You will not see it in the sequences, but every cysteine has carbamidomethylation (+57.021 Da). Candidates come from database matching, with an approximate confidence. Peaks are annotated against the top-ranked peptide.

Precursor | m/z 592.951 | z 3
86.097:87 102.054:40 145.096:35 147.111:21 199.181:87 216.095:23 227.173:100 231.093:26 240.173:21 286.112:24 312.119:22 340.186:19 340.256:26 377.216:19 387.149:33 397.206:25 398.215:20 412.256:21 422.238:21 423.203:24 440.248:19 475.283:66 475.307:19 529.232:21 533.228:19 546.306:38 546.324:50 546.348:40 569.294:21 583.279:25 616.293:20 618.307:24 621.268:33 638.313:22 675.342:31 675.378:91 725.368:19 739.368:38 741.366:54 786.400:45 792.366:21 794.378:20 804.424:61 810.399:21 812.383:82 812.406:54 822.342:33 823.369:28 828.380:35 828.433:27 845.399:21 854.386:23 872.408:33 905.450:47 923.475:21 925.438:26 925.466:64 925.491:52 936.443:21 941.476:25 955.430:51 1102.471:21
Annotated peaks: 86.10 is Imm-L/I, 102.05 is Imm-E, 145.10 is a2, 147.11 is y1, 340.19 is int. PLE, 397.21 is int. GPLE, 412.26 is a5, 422.24 is b5-H2O, 440.25 is b5, 475.28 is y4, 546.32 is y5, 569.29 is b6, 638.31 is b7-H2O, 675.38 is y6, 786.40 is y7-H2O, 794.38 is y15-NH3^2+, 804.42 is y7, 854.39 is b9-H2O, 872.41 is b9, 905.45 is y8, 955.43 is b10-H2O, 1102.47 is b11
Possible identities:
  TAGPLESSETEEASQLK (confidence 99%)
Mods: none
Molecular formula: C73H121N19O32
Calculated mass: 1775.8425 Da
Bond coverage: 8 of 16
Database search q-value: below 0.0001
Observed mass: 1775.831 Da
Order not fixed by the main ion series: T1-L5, S7-E9, S14-L16

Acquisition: Biological source: Homo sapiens. Sample conditions: strain: 201B7 induced pluripotent stem cell line (passage 32); material: cell lysate tryptic digest. The sample was digested using trypsin. The mass spectrometer used for acquisition was TripleTOF 5600.